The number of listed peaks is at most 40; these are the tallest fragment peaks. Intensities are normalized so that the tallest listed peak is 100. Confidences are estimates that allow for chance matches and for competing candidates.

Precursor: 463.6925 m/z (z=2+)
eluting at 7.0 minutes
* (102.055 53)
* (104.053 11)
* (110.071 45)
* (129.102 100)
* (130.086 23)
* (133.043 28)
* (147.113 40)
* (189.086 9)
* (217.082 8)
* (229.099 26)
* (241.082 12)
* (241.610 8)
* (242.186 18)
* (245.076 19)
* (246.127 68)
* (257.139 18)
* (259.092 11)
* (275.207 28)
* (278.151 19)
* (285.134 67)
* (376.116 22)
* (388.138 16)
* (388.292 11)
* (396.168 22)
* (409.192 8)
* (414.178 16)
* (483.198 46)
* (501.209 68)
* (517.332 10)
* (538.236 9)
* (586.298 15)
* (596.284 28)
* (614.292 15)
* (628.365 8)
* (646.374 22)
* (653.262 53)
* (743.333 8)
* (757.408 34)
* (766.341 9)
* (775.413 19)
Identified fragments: 147.113: y1 +K | 278.151: y2 +M | 409.192: y3 +M | 538.236: y4 +E | 653.262: y5 +D | 766.341: y6 +L | 129.102: y1-H2O | 130.086: y1-NH3 | 133.043: a1 | 246.127: a2 | 376.116: internal-DEM | 102.055: immonium E | 104.053: immonium M
Candidate sequences:
* C[Carbamidomethyl]LDEMMK: 0.99
Mods: carbamidomethylation on C1; Formula: C36H63N9O13S3; Calculated monoisotopic mass: 925.3707 Da; Matched intensity: 42%; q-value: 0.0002
Likely interfering peptide: HFESLEEELKK, charge 3, m/z 463.57; its peaks: 275.207: y2 | 285.134: b2 | 388.292: y3 | 414.178: b3 | 501.209: b4 | 517.332: y4 | 614.292: b5 | 646.374: y5 | 743.333: b6 | 775.413: y6

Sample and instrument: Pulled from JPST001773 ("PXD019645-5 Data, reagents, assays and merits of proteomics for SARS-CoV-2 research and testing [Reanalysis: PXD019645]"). Cell lysate digested and fractionated offline (about 48 fractions); fractions analysed by LC-MS/MS on an Orbitrap Fusion Lumos, processed with MaxQuant. Digestion: trypsin. Instrument for these spectra: Orbitrap Fusion Lumos.